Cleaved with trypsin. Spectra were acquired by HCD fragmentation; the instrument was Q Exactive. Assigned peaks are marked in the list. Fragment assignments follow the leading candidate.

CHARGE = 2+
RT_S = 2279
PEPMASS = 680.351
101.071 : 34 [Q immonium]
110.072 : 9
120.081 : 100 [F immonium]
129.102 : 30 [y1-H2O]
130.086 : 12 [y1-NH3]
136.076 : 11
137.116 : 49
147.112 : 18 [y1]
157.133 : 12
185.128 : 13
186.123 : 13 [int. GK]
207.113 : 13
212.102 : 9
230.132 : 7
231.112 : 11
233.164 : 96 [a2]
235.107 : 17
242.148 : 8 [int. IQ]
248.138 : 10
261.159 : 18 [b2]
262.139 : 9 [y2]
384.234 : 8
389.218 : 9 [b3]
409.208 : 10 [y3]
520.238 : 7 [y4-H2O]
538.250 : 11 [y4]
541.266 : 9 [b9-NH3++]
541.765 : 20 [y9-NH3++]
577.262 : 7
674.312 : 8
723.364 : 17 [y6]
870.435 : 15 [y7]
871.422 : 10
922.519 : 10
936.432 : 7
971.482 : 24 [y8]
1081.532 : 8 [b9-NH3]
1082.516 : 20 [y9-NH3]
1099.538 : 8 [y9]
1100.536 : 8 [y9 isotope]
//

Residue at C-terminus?
K, that is, lysine.

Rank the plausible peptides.
#1 FIQTFGKEFDK [99%]

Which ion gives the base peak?
You are looking at F immonium at m/z 120.081, which corresponds to the immonium ion of phenylalanine.